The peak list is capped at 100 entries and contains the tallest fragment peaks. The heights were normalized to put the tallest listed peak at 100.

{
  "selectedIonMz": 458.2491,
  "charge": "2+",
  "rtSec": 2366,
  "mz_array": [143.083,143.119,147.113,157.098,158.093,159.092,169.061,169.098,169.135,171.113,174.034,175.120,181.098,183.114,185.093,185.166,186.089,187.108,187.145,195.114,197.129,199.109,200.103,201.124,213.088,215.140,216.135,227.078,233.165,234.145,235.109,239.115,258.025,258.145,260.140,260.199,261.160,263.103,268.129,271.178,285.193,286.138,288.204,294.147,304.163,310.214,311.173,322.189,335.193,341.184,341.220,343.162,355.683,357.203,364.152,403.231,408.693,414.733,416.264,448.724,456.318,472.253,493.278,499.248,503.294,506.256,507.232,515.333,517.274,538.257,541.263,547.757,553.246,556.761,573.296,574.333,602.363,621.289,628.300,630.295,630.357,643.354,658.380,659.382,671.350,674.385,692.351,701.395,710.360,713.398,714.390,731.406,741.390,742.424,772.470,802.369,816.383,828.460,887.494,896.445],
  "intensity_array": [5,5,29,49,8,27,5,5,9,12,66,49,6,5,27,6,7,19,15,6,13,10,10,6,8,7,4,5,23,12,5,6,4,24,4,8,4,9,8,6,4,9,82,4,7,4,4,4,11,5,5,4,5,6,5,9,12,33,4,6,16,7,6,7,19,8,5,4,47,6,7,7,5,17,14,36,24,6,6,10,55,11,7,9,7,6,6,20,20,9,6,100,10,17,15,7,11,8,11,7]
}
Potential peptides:
1. SPTLNDLR [firm, 99%]
Mods: none | Formula: C38H66N12O14 | Calculated mass: 914.4821 Da | Error: +1.6 ppm | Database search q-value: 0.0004 | Measured neutral mass: 914.484 Da
Identified fragments: a(2) at 157.10, y(1)-NH3 at 158.09, internal PT-CO at 171.11, y(1) at 175.12, internal PT-H2O at 181.10, b(2) at 185.09, internal TL-CO at 187.15, internal TL-H2O at 197.13, internal PT at 199.11, internal TL at 215.14, a(3) at 258.15, b(3)-H2O at 268.13, y(2)-NH3 at 271.18, b(3) at 286.14, y(2) at 288.20, internal LND at 343.16, y(6)-H2O²⁺ at 357.20, y(3) at 403.23, y(7)²⁺ at 414.73, y(4) at 517.27, internal PTLND at 541.26, b(6) at 628.30, y(5) at 630.36, y(6)-H2O at 713.40, y(6) at 731.41, y(7) at 828.46
Probable co-eluting peptide: LFDTWHTHTSK, charge 3, m/z 458.23; its peaks: y(1) at 147.11, y(2) at 234.15, b(2) at 261.16, y(3) at 335.19, y(4) at 472.25, y(6) at 710.36, y(7) at 896.45

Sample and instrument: Sample source (organism): Chlamydomonas reinhardtii. Proteolysis was carried out with trypsin. Tandem mass spectra were obtained on Orbitrap Exploris 480.